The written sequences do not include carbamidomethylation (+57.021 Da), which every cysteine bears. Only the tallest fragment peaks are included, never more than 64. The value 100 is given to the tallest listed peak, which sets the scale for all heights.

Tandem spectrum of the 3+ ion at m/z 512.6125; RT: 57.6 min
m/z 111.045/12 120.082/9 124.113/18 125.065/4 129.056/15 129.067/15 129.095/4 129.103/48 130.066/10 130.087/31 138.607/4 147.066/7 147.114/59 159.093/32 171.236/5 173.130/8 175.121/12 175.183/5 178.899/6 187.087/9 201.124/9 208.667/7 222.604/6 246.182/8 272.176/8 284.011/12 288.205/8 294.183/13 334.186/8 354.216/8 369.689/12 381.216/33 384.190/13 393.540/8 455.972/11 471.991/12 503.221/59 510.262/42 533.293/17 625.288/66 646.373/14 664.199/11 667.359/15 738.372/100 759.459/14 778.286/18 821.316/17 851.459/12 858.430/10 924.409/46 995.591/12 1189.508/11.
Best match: EKLQWLLDESFK
Reliability: 99%
Modified residues: none
Molecular formula: C72H110N16O21
Calculated mass: 1534.8031 Da
Precursor mass error: +8.1 ppm
Bond coverage: 7 of 11
Protein match: Endoplasmic reticulum aminopeptidase 1 (ERAP1, Q9NZ08)
Location: 812-823
Taxon: Homo sapiens
Residues whose order the peaks leave open: E1-W5
Peak labels:
y6+ 738.372
y5+ 625.288
y1+ 147.114
y1-H2O+ 129.103
y4+ 510.262
y3+ 381.216
immonium W 159.093
y1-NH3+ 130.087
b5-H2O+ 667.359
y2+ 294.183
y7+ 851.459
y6++ 369.689
immonium F 120.082
b5-H2O++ 334.186

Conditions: Source organism: Homo sapiens. Cleavage enzyme: trypsin. Note that fragmentation was by HCD.